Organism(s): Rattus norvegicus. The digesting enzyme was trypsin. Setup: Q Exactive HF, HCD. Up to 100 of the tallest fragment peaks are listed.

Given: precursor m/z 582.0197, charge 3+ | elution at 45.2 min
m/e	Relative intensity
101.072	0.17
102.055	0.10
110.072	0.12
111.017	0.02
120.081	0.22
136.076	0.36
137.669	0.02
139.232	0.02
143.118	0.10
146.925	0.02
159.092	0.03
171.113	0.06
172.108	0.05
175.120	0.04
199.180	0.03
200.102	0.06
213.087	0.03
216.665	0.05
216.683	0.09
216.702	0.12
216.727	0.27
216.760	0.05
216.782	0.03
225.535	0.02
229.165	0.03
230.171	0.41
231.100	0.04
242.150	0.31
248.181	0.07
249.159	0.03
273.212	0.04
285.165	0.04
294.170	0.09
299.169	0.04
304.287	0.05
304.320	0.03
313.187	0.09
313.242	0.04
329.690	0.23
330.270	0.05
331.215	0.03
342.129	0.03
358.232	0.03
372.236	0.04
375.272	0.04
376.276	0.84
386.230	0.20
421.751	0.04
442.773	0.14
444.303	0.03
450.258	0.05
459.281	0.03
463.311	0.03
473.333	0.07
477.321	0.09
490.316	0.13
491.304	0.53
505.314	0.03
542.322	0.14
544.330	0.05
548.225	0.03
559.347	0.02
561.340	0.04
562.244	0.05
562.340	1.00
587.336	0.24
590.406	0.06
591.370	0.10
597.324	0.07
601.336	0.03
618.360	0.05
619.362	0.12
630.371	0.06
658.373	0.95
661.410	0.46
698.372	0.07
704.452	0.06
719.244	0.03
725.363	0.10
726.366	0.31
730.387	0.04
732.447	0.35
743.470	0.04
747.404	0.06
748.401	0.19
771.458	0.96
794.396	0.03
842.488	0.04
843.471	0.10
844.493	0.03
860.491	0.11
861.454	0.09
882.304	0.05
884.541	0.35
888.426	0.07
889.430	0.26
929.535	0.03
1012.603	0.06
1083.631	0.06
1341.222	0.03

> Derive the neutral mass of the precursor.
Neutral mass: 1743.037 Da; formula: (m/z − 1.00728) × 3.

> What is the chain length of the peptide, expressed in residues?
Residue count: 12.

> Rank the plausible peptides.
(tmt)-QTQAILQAVADK(tmt) - 0.99

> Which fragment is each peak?
562.340 [y3]; 771.458 [b5]; 658.373 [b4]; 376.276 [y1]; 491.304 [y2]; 661.410 [y4]; 230.171 [cleaved tag]; 732.447 [y5]; 884.541 [b6]; 242.150 [int LQ]; 587.336 [b3]; 101.072 [imm. Q]; 143.118 [int AV-28]; 843.471 [y6-17]; 313.187 [int QAI]; 200.102 [int QA]; 1083.631 [b8]; 171.113 [int AV]; 1012.603 [b7]; 172.108 [int QA-28]; 544.330 [y3-18]; 299.169 [int QAV]; 842.488 [y6-18]; 421.751 [y6-18^2]; 358.232 [b1]; 459.281 [b2]